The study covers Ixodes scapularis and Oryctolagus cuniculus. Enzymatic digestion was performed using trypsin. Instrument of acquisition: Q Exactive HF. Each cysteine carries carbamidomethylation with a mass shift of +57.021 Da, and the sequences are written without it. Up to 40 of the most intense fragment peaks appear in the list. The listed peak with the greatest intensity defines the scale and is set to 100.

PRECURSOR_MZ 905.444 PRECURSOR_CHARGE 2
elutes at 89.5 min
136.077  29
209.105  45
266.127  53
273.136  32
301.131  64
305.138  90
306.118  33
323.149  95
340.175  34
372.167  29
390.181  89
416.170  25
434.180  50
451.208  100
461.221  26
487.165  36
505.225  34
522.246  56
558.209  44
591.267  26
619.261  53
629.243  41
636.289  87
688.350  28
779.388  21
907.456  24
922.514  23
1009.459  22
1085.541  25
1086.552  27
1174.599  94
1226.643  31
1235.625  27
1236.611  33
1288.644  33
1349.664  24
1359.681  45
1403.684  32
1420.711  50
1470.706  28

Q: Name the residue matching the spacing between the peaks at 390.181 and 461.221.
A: The separation is 71.040, consistent with alanine (A) at residue mass 71.037.

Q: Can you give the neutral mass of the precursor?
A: It comes to 1808.873 Da, via (m/z − 1.00728) × 2.

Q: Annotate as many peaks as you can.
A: {"390.18": "y3+", "461.22": "y4+", "688.35": "y6+", "1174.60": "y10+", "1288.64": "y11+", "1359.68": "y12+", "323.15": "b3+", "451.21": "b4+", "522.25": "b5+", "636.29": "b6+", "1009.46": "b9+", "1349.66": "b12+", "1420.71": "b13+", "779.39": "b14++", "372.17": "y3-H2O+", "1470.71": "y13-NH3+", "305.14": "b3-H2O+", "434.18": "b4-NH3+", "619.26": "b6-NH3+", "1403.68": "b13-NH3+", "209.11": "int AH", "266.13": "int HQ", "273.14": "int HY-CO", "301.13": "int HY", "136.08": "immonium Y"}

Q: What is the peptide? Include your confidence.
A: {"ANHQANPEFLNLAHYA": 0.99}

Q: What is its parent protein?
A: Salivary cystatin-L (IscW_ISCW018603, B7PKZ2, Ixodes scapularis), residues 30 to 45 (not unique: other genes encoding it, 1).

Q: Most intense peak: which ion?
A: m/z 451.208 is b4+: the first 4 residues (ANHQ), charge 1+.

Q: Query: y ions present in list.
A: y3, y4, y6, y10, y11 and y12.

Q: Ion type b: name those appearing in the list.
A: b3, b4, b5, b6, b9, b12, b13 and b14.